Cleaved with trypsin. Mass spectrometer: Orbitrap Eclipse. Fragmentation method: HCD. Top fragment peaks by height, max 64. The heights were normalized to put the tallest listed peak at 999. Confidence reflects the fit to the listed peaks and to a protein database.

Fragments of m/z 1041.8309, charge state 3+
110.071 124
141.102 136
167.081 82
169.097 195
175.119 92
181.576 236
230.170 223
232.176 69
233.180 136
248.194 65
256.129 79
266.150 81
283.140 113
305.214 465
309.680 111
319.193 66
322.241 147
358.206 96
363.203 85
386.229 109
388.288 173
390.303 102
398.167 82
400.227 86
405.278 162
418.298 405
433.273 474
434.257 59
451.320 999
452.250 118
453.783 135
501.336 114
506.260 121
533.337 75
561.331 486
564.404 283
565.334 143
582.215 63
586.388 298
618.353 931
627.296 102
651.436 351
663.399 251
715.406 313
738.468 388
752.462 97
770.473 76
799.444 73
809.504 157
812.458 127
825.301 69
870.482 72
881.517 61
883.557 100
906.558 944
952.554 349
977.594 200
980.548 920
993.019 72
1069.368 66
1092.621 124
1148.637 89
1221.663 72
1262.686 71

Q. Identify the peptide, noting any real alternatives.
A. (+304.21)-QQGPPPAPANDS(+79.97)DNEEDAPASSLK(+304.21), secure, 99%

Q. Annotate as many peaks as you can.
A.
- y1, 451.320
- y2, 564.404
- y3, 651.436
- y4, 738.468
- y5, 809.504
- y6, 906.558
- y6 2+, 453.783
- y7, 977.594
- y8, 1092.621
- y9, 1221.663
- b1, 433.273
- b2, 561.331
- b3, 618.353
- b4, 715.406
- b5, 812.458
- b7, 980.548
- b9, 1148.637
- b10, 1262.686
- a1, 405.278
- a2, 533.337
- a7, 952.554
- internal PA-CO, 141.102
- internal PA, 169.097
- internal PAS, 256.129
- internal PPA, 266.150
- internal QGP, 283.140
- internal PPPA, 363.203
- internal PAND, 398.167
- intact tag, 305.214

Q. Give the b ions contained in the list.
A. b1, b2, b3, b4, b5, b7, b9 and b10.